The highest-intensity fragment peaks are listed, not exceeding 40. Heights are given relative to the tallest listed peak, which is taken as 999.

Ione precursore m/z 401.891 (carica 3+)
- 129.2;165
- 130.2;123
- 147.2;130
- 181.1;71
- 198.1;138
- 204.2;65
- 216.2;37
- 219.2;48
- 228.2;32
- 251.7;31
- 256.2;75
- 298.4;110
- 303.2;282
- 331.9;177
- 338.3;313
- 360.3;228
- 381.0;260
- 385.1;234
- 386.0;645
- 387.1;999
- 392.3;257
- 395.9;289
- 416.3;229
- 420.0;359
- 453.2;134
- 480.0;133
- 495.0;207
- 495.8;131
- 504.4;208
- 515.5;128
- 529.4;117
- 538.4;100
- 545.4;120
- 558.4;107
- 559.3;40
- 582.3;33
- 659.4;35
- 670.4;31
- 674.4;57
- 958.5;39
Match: SKKE(cam)EELGVK, possible, 45%; or SKK(cam)EEELGVK, unlikely, 15%; or SKKEE(cam)ELGVK, unlikely, 5%
Same sequence; the site is what is uncertain.
Fragment matches, taking the likeliest candidate:
129.2: y1-H2O
147.2: y1
198.1: b2-H2O
216.2: b2
228.2: y2-H2O
303.2: y3
386.0: b6-H2O^2+
416.3: y4
480.0: b8^2+
495.0: y8^2+
529.4: b9^2+
545.4: y5
659.4: b5
674.4: y6
958.5: b8

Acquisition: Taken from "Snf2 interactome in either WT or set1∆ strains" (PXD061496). The sample is from Saccharomyces cerevisiae. Sample conditions: material: Snf2-GFP affinity purification; extract: GFP nanobody pull-down, in-gel trypsin digest. Enzymatic digestion was performed using trypsin. MS/MS acquired on Orbitrap Fusion. Fragment tolerance: 0.5 m/z.